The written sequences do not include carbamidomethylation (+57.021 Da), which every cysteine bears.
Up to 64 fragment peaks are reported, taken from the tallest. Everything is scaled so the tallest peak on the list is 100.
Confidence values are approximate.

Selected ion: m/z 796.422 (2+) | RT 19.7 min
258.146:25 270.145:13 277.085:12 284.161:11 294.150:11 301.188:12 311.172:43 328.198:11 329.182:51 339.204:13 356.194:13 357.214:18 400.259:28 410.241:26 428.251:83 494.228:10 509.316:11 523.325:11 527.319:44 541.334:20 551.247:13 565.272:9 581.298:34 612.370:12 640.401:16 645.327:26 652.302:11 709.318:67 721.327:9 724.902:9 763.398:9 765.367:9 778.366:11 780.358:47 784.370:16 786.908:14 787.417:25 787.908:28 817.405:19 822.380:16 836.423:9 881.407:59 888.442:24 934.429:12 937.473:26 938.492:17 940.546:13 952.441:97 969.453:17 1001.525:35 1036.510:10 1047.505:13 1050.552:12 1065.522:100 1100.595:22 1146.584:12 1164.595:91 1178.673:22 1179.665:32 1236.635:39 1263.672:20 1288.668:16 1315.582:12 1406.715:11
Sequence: VASAVVIATAGTGAEM[Oxidation]K, probability 0.99
PTMs: oxidation on M16 | Calculated monoisotopic mass: 1590.8287 Da | Intensity explained: 69% | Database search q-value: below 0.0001 | Measured neutral mass: 1590.829 Da
Assigned peaks:
1065.522	y11
952.441	y10
1164.595	y12
428.251	b5
709.318	y7
881.407	y9
329.182	b4
780.358	y8
527.319	b6
311.172	b4-H2O
1001.525	y11-CH4SO
400.259	a5
787.908	parent-NH3 2+
410.241	b5-H2O
787.417	parent-H2O 2+
258.146	b3
888.442	y10-CH4SO
1100.595	y12-CH4SO
1263.672	y13
817.405	y9-CH4SO
357.214	SAVV internal
640.401	b7
551.247	y5
1047.505	y11-H2O
940.546	b11
301.188	a4
934.429	y10-H2O
277.085	EM[Oxidation] internal
1146.584	y12-H2O
652.302	y6
509.316	b6-H2O
294.150	y2
494.228	y4

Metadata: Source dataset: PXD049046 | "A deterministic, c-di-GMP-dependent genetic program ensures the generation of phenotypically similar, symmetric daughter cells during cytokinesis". Taxon: Myxococcus xanthus. The sample: material: cells; treatment: biotin 100 µM and cephalexin 35 µg/ml; time: 4 h; medium: 1% CTT liquid medium; extract: streptavidin enrichment of biotinylated proteins, on-bead tryptic digest. The proteins had been digested by trypsin. Spectra from Orbitrap Exploris 480, fragmentation method HCD.